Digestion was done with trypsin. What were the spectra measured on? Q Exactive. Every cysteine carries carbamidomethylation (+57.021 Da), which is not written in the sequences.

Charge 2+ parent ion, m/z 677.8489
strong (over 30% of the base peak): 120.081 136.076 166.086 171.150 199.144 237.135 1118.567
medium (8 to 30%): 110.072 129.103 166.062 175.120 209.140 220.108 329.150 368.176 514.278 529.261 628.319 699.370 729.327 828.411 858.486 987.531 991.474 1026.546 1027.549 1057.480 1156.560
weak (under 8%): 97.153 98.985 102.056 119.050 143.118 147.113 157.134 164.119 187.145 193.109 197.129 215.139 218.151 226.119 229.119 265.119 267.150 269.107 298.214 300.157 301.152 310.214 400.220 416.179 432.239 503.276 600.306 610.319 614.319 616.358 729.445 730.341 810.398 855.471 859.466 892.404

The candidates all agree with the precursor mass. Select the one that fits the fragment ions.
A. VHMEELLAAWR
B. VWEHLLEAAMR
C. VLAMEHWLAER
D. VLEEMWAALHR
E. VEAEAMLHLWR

The answer is A. Series b and y, matched ions: 11 for A, 2 for B, 2 for C, 2 for D and 5 for E.

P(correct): 0.99
Ions assigned: y1 +R at 175.120, y3 +AW at 432.239, y4 +A at 503.276, y5 +L at 616.358, y6 +L at 729.445, y7 +E at 858.486, y8 +E at 987.531, y9 +M at 1118.567, y10++ +H at 628.319, b2 +VH at 237.135, b3 +M at 368.176, a2 at 209.140, internal LLA at 298.214, imm. E at 102.056, imm. H at 110.072